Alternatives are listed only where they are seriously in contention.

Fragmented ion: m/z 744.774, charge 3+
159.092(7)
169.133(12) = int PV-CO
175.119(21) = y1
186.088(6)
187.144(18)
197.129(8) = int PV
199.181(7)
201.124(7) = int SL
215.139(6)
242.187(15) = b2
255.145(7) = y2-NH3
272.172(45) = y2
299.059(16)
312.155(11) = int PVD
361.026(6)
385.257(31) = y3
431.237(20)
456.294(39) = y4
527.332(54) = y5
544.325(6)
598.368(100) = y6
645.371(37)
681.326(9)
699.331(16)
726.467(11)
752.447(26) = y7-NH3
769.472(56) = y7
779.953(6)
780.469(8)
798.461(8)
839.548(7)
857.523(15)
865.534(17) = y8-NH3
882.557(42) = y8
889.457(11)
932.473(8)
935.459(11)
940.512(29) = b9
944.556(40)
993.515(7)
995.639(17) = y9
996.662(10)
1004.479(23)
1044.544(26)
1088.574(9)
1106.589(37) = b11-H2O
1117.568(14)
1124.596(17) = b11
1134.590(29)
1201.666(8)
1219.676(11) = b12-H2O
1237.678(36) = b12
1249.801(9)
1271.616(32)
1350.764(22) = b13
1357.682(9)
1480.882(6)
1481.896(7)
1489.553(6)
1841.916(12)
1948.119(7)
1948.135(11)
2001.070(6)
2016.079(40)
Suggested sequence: LKPVDATTNPSLLLK[+43.0058]AAALPR [90%]
Chemical formula: C100H174N28O29 | Calculated monoisotopic mass: 2231.3002 Da | Matched intensity: 54% | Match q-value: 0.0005 | Protein: Transaldolase (tal, Q9I047) | Residues: 27-47 | Protein's organism: Pseudomonas aeruginosa | Stretches of unproven order: L1-K2, P3-N9, P10-S11

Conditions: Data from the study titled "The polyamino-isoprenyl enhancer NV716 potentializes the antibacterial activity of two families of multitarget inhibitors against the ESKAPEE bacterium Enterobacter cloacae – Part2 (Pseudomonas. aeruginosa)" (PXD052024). Source species: Pseudomonas aeruginosa BWHPSA046. Sample details: strain: PAO1; material: total cell lysate; extract: streptavidin enrichment of desthiobiotin-clicked proteins. Enzyme used for proteolysis: trypsin. These spectra were measured on Q Exactive Plus. Fragment peaks have been charge-reduced to 1+ wherever their charge could be determined.